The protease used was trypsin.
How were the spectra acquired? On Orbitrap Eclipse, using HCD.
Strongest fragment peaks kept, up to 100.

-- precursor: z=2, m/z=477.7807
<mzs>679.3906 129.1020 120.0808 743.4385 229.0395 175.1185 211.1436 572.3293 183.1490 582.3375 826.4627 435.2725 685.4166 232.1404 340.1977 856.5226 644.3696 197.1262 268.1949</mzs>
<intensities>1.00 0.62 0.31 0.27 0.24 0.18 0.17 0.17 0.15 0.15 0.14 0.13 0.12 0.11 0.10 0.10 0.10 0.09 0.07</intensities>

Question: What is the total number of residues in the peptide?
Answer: Length: 7 residues.

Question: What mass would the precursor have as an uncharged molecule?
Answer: 953.547 Da, found by subtracting 1.00728 from the m/z and multiplying the difference by 2.

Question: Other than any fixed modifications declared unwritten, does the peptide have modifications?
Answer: No, none.

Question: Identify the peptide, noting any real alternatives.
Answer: KFPFFLR (prob. 99%)

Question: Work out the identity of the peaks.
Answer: 120.0808 Imm-F, 175.1185 y1, 340.1977 y5 2+, 435.2725 y3, 582.3375 y4, 679.3906 y5, 826.4627 y6

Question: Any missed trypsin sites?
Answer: 1 skipped, after K1.